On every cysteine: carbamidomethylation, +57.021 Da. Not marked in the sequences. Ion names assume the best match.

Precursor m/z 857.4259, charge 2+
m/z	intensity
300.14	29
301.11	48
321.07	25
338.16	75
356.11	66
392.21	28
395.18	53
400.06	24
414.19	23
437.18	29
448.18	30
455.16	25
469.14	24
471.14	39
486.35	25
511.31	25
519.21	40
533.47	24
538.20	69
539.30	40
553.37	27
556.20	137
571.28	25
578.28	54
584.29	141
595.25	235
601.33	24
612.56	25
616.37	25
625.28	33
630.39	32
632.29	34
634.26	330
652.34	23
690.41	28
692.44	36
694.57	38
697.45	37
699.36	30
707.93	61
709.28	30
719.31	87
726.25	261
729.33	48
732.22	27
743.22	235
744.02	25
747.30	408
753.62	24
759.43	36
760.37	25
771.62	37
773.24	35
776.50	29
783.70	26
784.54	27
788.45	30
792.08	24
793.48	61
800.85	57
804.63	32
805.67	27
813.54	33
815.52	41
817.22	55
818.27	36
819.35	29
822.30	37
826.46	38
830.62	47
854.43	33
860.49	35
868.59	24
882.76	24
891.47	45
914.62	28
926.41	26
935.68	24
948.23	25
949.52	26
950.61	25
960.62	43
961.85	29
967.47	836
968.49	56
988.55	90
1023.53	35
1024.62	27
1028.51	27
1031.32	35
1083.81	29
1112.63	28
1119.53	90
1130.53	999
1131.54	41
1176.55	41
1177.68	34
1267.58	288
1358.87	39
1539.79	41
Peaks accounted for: y2 at 338.16, y3 at 437.18, y4 at 538.20, y5 at 595.25, y6 at 726.25, y7 at 854.43, y8 at 967.47, y9 at 1130.53, y10 at 1267.58, y10^2+ at 634.26, y12^2+ at 743.22, b3 at 300.14, b5 at 584.29, b6 at 747.30, b7 at 860.49, b8 at 988.55, b9 at 1119.53, b10 at 1176.55, b13 at 1539.79, y5-NH3 at 578.28, y6-NH3 at 709.28, y8-H2O at 949.52, b6-H2O at 729.33, a5 at 556.20, a6 at 719.31, y8 13C at 968.49, y9 13C at 1131.54, b10 13C at 1177.68
Hits:
#1 IDAFHYIQMGTVYR - 0.99
Calculated monoisotopic mass: 1712.8345 Da
Precursor error: +1.6 ppm
Cleavages seen: 12 of 13

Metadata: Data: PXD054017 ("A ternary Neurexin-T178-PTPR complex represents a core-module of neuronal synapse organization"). The study covers Mus musculus and Rattus norvegicus. The sample: material: brain membrane fraction; treatment: affinity purification with anti-NRX1A; method: Orbitrap Elite, CID top10. The proteins underwent trypsin digestion. Fragments were measured at unit resolution, so match them within 0.5 m/z.